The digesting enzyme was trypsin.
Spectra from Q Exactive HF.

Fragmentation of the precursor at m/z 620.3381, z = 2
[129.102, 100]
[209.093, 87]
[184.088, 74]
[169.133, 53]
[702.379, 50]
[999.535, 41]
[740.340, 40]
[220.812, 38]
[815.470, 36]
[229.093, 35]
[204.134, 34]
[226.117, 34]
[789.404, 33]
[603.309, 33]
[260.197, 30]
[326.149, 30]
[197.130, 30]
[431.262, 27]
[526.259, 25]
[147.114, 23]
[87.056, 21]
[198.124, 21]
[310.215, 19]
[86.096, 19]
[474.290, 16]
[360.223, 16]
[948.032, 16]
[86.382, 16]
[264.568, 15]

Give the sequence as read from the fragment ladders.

The precursor ion at m/z 620.3381 carries charge 2+, so its neutral mass is 1238.662 Da.

y-ion ladder, read starting at the C-terminus, from H2O plus a proton (19.018):
y1 147.114: +128.096 = K
y2 204.134: +57.020 = G
y? 360.223: +156.089 = possibly R, or G + V (order not shown)
y? 431.262: +71.039 = A
y? 603.309: +172.047 = possibly D + G (order not shown)
y? 702.379: +99.070 = V
y? 815.470: +113.091 = L/I
The last y ion falls 424.20 short of MH+, which corresponds to residues not identified by this step

b series, N-terminal end first, starting from the mass of a proton (1.007):
b2 229.093: +228.086 = possibly M + P, or N + N (order not shown)
b3 326.149: +97.056 = P

Across the two ladders, b 326.149 to the complement of y 815.470: 99.06 = V

From these steps alone: <228.086>PVLV<172.047>A<156.089>GK. L = Leu or Ile.

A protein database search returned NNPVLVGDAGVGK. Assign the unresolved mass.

228.086: NN, 228.086 by calculation
172.047: GD, 172.048 by calculation
156.089: GV, 156.090 by calculation
Peptide mass: 1238.662 Da (calculated).

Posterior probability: 99%
Explained peaks: y1-H2O = 129.102 | y8 = 702.379 | y9 = 815.470 | b2 = 229.093 | y2 = 204.134 | y7 = 603.309 | b3 = 326.149 | y5 = 431.262 | y1 = 147.114 | a1 = 87.056 | int(PVL) = 310.215 | Imm-L/I = 86.096 | y4 = 360.223